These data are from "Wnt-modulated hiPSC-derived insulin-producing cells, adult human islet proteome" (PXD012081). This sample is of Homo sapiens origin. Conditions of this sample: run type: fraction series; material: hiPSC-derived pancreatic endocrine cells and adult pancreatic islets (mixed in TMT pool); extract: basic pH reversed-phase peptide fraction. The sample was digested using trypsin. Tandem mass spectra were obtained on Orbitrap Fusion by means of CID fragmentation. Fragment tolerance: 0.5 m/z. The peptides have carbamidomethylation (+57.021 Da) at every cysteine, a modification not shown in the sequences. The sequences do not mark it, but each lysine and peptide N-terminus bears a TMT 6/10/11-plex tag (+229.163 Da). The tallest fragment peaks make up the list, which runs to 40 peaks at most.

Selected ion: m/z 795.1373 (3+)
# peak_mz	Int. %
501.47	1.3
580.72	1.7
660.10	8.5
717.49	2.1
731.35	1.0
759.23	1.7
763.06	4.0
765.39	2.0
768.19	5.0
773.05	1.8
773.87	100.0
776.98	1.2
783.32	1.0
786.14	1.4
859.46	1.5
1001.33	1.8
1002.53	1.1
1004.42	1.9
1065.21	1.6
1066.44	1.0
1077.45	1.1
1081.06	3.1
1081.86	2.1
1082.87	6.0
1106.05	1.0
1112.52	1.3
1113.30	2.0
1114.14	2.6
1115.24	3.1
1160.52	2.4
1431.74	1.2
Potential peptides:
- M[Oxidation]SEKDTKEEILK (90%)
Calculated mass: 2382.3851 Da
Order not fixed by the main ion series: M1-K4, T6-K12
Ions assigned: 660.10 = y7++, 717.49 = y8++